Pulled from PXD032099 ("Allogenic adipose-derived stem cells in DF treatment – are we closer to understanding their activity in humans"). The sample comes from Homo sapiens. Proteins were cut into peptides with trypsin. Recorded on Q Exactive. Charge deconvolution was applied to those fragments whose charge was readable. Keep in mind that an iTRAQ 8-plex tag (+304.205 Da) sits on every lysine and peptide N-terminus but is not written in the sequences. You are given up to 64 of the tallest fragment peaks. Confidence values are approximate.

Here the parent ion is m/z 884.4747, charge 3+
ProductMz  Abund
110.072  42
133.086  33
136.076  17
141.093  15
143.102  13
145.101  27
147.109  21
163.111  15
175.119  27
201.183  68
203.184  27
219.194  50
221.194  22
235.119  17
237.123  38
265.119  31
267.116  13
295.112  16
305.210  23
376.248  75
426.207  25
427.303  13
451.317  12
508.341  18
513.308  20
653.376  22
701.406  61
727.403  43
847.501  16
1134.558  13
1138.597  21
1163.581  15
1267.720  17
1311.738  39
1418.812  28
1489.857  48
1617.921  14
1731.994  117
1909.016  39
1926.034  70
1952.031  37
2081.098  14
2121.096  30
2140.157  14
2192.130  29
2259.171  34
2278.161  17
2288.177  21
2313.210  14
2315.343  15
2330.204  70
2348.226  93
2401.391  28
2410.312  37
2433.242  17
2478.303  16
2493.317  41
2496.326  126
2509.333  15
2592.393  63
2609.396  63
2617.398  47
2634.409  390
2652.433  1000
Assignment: VIQAEGSNSSM(+15.99)LAEIEVLRQR selected as M+1 (prob. 40%); else QTSLRERVAGSAGM(+15.99)AALTQDIR (prob. 5%)
Measured neutral mass: 2650.402 Da (M+1 peak)
Matched peaks, taking the likeliest candidate: y1 at 175.119; b18 at 2192.130; b19 at 2348.226; b19-18 at 2330.204; cleaved tag at 305.210